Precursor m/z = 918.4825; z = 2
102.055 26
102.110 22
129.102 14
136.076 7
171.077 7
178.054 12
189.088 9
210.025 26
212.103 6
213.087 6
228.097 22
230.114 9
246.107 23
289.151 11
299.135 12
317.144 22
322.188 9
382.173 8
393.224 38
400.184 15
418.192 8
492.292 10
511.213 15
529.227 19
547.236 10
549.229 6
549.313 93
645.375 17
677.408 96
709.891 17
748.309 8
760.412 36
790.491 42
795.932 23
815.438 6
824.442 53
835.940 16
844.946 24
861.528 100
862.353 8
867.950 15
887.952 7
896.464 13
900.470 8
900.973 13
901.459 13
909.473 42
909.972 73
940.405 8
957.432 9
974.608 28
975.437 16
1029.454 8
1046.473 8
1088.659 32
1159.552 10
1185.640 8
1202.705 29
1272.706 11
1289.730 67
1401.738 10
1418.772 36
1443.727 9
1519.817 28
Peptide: TSGATESNNIAIKGVARF
Chance of being right: 0.99
Modifications: none
Precursor mass error: -1.8 ppm
Explained intensity: 85%
Backbone bonds with an ion: 17 of 17
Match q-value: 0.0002
From protein: Cysteine desulfurase (NFS1, Q9Y697)
Location: 124-141
Neutral mass: 1834.950 Da
Order not fixed by the main ion series: none
Ions assigned: 102.055 [Imm-E], 171.077 [b2-H2O], 189.088 [b2], 212.103 [internal GAT-H2O], 228.097 [b3-H2O], 230.114 [internal GAT], 246.107 [b3], 289.151 [a4], 299.135 [b4-H2O], 317.144 [b4], 322.188 [y2], 393.224 [y3], 400.184 [b5-H2O], 418.192 [b5], 492.292 [y4], 529.227 [b6-H2O], 547.236 [b6], 549.313 [y5], 645.375 [y12++], 677.408 [y6], 709.891 [y13++], 748.309 [b8], 760.412 [y14++], 790.491 [y7], 795.932 [y15++], 815.438 [y16-H2O++], 824.442 [y16++], 835.940 [b17++], 861.528 [y8], 862.353 [b9], 867.950 [y17++], 909.473 [prec-H2O++], 909.972 [prec-NH3++], 957.432 [b10-H2O], 974.608 [y9], 975.437 [b10], 1029.454 [b11-NH3], 1046.473 [b11], 1088.659 [y10], 1159.552 [b12], 1202.705 [y11], 1272.706 [y12-NH3], 1289.730 [y12], 1401.738 [y13-NH3], 1418.772 [y13], 1443.727 [b15], 1519.817 [y14]

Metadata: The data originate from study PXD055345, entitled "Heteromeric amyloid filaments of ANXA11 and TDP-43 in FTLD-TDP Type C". The sample is from Homo sapiens. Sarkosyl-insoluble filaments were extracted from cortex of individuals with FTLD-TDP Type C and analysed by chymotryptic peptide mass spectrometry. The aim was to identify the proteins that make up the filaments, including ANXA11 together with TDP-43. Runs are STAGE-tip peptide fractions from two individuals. The proteins had been digested by chymotrypsin. The mass spectrometer used was Q Exactive Plus, with HCD as the fragmentation method.